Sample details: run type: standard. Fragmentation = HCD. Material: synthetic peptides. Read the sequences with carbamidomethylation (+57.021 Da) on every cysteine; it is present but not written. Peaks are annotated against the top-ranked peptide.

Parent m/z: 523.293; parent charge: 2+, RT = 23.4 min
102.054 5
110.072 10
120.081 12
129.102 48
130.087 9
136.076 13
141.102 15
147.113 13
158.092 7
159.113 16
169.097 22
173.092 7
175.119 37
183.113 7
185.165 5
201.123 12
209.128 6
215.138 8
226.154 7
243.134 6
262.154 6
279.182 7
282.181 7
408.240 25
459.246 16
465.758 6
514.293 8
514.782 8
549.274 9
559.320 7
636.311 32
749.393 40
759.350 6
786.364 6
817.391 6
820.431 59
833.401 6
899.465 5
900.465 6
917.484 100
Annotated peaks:
141.10	internal PA-CO
158.09	y1-NH3
169.10	internal PA
175.12	y1
183.11	internal LS-H2O
201.12	internal LS
209.13	b2-NH3
226.15	b2
279.18	b3-H2O
282.18	internal PAL
459.25	y8^2
514.29	precursor-H2O^2
514.78	precursor-NH3^2
549.27	y4
636.31	y5
749.39	y6
820.43	y7
899.47	y8-H2O
900.47	y8-NH3
917.48	y8
Likeliest peptide: KPALSSWTR
Assignment confidence: secure
Monoisotopic mass: 1044.5716 Da
Share of listed intensity explained: 65%
Bonds covered: 6 of 8
Observed mass: 1044.571 Da